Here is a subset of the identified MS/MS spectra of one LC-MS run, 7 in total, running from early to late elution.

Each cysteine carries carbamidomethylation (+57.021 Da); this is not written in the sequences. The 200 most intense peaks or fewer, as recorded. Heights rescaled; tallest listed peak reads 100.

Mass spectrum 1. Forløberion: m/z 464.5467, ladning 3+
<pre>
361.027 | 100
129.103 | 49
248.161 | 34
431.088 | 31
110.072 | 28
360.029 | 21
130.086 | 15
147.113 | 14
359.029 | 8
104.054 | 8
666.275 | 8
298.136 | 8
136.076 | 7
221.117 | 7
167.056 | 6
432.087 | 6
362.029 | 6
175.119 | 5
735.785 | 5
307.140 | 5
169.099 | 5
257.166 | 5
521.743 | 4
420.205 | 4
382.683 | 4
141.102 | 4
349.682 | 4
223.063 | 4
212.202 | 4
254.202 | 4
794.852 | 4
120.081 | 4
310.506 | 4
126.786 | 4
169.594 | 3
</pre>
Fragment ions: y1+ = 147.11 | y2+ = 248.16 | y4+ = 420.21 | y6+ = 666.28 | b2+ = 169.10 | b6++ = 307.14 | y1-H2O+ = 129.10 | y1-NH3+ = 130.09 | y10-H2O++ = 521.74 | b6-H2O++ = 298.14 | a2+ = 141.10 | immonium M = 104.05 | immonium H = 110.07 | immonium Y = 136.08
Sequence: PAYHSGLMDGDTK (high, 99%)
Explained intensity: 45%
Cleavages seen: 6 of 12

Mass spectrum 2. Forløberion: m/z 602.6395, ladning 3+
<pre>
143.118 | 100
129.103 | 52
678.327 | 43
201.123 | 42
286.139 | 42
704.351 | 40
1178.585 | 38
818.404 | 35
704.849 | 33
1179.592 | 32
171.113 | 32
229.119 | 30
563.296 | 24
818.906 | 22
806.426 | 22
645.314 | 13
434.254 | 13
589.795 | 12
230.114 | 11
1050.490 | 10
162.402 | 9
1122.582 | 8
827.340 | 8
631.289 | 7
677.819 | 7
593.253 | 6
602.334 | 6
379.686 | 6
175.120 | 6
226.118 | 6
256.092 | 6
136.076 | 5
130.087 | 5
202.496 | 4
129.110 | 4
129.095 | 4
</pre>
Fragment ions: y3+ = 434.25 | y4+ = 563.30 | y5+ = 678.33 | y6+ = 806.43 | y10+ = 1178.59 | y10++ = 589.80 | y12++ = 704.35 | y14++ = 818.40 | b2+ = 171.11 | b3+ = 286.14 | y1-H2O+ = 129.10 | y1-NH3+ = 130.09 | y11-NH3++ = 645.31 | a2+ = 143.12 | internal DI-CO = 201.12 | internal DI = 229.12 | internal TQ = 230.11 | y12++ iso1 = 704.85 | y14++ iso1 = 818.91 | y10+ iso1 = 1179.59
Sequence: AVDITQGSEVKDEMRK (high, 99%)
Explained intensity: 86%
Cleavages seen: 8 of 15

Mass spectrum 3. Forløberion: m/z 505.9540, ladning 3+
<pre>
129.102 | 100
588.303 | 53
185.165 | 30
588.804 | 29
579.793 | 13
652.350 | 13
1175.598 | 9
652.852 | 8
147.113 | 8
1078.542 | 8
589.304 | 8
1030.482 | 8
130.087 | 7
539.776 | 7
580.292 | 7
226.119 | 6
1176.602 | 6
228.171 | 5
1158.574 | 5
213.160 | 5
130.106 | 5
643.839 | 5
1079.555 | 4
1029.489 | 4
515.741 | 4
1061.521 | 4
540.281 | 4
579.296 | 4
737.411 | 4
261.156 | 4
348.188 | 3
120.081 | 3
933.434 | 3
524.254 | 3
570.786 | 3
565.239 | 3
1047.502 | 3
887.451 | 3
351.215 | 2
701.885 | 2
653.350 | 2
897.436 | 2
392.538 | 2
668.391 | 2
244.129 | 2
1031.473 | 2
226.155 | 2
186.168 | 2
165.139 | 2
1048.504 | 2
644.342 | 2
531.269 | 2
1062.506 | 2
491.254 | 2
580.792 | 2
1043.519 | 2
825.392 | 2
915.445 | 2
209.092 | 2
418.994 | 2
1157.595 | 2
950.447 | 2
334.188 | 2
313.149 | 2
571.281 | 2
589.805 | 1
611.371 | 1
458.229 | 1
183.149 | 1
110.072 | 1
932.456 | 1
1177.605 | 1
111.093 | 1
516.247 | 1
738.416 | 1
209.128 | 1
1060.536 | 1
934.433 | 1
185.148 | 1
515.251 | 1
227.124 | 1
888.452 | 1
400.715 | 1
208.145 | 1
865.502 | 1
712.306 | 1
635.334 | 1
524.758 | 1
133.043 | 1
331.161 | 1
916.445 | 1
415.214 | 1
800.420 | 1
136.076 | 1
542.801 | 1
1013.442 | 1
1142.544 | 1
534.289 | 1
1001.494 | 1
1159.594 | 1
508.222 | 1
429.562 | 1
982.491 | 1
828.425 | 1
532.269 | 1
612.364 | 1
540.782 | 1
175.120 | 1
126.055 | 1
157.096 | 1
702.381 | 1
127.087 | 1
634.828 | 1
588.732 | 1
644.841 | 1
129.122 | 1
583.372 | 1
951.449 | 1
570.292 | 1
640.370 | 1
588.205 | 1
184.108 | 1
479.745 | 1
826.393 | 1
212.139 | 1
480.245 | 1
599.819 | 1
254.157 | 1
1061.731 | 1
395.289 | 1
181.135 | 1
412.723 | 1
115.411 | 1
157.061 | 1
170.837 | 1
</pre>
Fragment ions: y1+ = 147.11 | y2+ = 261.16 | y3+ = 348.19 | y4+ = 508.22 | y5+ = 565.24 | y6+ = 712.31 | y7+ = 825.39 | y8++ = 491.25 | y9+ = 1078.54 | y9++ = 539.78 | y10+ = 1175.60 | y10++ = 588.30 | y10+++ = 392.54 | y11++ = 652.35 | y12++ = 701.89 | b2+ = 213.16 | y1-H2O+ = 129.10 | y1-NH3+ = 130.09 | y2-NH3+ = 244.13 | y3-NH3+ = 331.16 | y9-H2O+ = 1060.54 | y9-NH3+ = 1061.52 | y9-NH3++ = 531.27 | y10-H2O+ = 1157.60 | y10-NH3+ = 1158.57 | y10-H2O++ = 579.30 | y10-NH3++ = 579.79 | y11-NH3++ = 643.84 | a2+ = 185.17 | internal KP = 226.16 | internal VK = 228.17 | internal PPR = 351.22 | internal PPRLFG = 668.39 | immonium F = 120.08 | immonium C(cam) = 133.04 | y1-H2O+ iso1 = 130.11 | a2+ iso1 = 186.17 | y9++ iso1 = 540.28 | y9++ iso2 = 540.78 | y10-NH3++ iso1 = 580.29 | y10-NH3++ iso2 = 580.79 | y10++ iso1 = 588.80 | y10++ iso2 = 589.30 | y10++ iso3 = 589.81 | y11-NH3++ iso1 = 644.34 | y11-NH3++ iso2 = 644.84 | y11++ iso1 = 652.85 | y11++ iso2 = 653.35 | y12++ iso1 = 702.38 | y7+ iso1 = 826.39 | y10+ iso1 = 1176.60 | y10+ iso2 = 1177.61
Sequence: IVKPPRLFGCSNK (high, 99%)
Explained intensity: 78%
Cleavages seen: 12 of 12

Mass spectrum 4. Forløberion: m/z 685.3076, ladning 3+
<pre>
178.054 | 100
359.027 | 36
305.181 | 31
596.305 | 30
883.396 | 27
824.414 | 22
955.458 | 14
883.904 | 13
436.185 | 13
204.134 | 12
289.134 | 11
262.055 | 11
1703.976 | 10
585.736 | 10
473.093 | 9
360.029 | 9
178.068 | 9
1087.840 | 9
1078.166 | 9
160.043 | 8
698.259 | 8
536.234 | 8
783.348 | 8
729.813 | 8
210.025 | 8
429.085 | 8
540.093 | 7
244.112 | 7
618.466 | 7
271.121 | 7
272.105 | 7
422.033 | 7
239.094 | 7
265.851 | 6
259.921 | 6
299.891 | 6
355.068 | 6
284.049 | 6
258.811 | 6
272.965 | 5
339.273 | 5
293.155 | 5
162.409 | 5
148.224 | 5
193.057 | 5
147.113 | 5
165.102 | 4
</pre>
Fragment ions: y1+ = 147.11 | y2+ = 204.13 | y3+ = 305.18 | y5+ = 596.31 | y7+ = 824.41 | y8+ = 955.46 | y15++ = 883.40 | b2+ = 289.13 | b12++ = 729.81 | b2-H2O+ = 271.12 | b2-NH3+ = 272.11 | internal PTCDHS = 698.26 | y15++ iso1 = 883.90
Sequence: KCPTCDHSLMLDYQTGK (fairly high, 90%)
Explained intensity: 35%
Cleavages seen: 7 of 16

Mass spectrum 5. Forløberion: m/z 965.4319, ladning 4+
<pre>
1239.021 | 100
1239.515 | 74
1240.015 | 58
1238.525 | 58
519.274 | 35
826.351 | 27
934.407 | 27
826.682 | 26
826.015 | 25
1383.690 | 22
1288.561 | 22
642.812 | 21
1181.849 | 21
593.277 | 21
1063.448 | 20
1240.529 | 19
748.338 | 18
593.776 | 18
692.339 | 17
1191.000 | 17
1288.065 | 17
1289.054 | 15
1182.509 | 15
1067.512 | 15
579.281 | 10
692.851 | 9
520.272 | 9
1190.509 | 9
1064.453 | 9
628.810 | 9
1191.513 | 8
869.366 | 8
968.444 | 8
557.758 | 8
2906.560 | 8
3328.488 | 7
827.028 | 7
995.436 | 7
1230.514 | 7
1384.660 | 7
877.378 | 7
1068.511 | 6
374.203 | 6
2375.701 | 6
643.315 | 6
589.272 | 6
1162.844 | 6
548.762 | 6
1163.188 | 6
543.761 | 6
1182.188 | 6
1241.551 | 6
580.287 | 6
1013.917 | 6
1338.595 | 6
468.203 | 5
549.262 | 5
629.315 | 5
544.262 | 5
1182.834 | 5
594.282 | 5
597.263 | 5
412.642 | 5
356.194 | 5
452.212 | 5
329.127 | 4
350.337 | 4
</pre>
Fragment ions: y4+ = 519.27 | y7+ = 748.34 | y8+ = 877.38 | y9+ = 934.41 | y10+ = 1063.45 | y21++ = 1238.53 | y21+++ = 826.02 | y22++ = 1288.07 | b4+ = 374.20 | b10++ = 557.76 | b11++ = 593.28 | b12++ = 642.81 | b13+ = 1383.69 | b13++ = 692.34 | b4-H2O+ = 356.19 | b10-H2O++ = 548.76 | internal PPQE = 452.21 | internal CHAV = 468.20 | internal PPQEH = 589.27 | b10-H2O++ iso1 = 549.26 | b11++ iso1 = 593.78 | b11++ iso2 = 594.28 | b12++ iso1 = 643.32 | y21+++ iso1 = 826.35 | y21+++ iso2 = 826.68 | y10+ iso1 = 1064.45 | y21++ iso1 = 1239.02 | y21++ iso2 = 1239.52 | y21++ iso3 = 1240.02 | y22++ iso1 = 1288.56 | y22++ iso2 = 1289.05
Sequence: STKGPFAQCHAVVPPQEHFEECMKEGEGGDALCR (fairly high, 90%)
Explained intensity: 71%
Cleavages seen: 10 of 33

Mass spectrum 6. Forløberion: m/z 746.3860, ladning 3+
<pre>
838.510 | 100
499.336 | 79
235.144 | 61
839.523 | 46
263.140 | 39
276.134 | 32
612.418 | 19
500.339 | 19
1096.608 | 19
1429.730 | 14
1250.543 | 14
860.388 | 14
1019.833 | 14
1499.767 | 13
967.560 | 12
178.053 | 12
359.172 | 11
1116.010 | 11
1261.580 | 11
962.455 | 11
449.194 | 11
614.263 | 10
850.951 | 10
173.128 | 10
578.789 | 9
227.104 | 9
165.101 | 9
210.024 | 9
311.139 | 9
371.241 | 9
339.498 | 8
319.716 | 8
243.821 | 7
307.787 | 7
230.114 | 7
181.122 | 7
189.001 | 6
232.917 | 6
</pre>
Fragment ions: y4+ = 499.34 | y5+ = 612.42 | y6++ = 371.24 | y7+ = 838.51 | y8+ = 967.56 | y9+ = 1096.61 | y14+ = 1499.77 | b2+ = 263.14 | a2+ = 235.14 | internal EP = 227.10 | internal QT = 230.11 | internal FQ = 276.13 | internal YF = 311.14 | y4+ iso1 = 500.34
Sequence: VYFQTVASGSTEEPEIPVRK (fairly high, 90%)
Explained intensity: 61%
Cleavages seen: 8 of 19

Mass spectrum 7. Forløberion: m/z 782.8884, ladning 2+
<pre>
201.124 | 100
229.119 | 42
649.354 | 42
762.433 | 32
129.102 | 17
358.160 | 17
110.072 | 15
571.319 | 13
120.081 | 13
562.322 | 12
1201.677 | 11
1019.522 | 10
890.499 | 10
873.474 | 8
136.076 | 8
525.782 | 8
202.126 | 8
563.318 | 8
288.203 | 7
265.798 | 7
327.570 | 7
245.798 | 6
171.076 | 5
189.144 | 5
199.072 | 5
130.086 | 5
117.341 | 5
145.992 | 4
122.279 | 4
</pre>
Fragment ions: y5+ = 562.32 | y6+ = 649.35 | y7+ = 762.43 | y8+ = 890.50 | y9+ = 1019.52 | b2+ = 229.12 | b3+ = 358.16 | y1-H2O+ = 129.10 | y1-NH3+ = 130.09 | y8-NH3+ = 873.47 | a2+ = 201.12 | a2+ iso1 = 202.13
Sequence: DLESTEQLSSSLQK (high, 99%)
Explained intensity: 70%
Cleavages seen: 7 of 13

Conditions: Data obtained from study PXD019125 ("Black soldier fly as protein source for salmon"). Species sampled: Salmo salar. Skin mucus soluble protein (20 µg in PBS, pH 8 with ammonium bicarbonate) digested with trypsin overnight; nanoLC (Ultimate 3000) coupled to Q Exactive LC-MS/MS; MaxQuant label-free (MaxLFQ) quantification against salmon proteome. Recorded for this sample: material: skin mucus; time: 7 weeks of feeding. The digesting enzyme was trypsin. Instrument and fragmentation method: Q Exactive, HCD.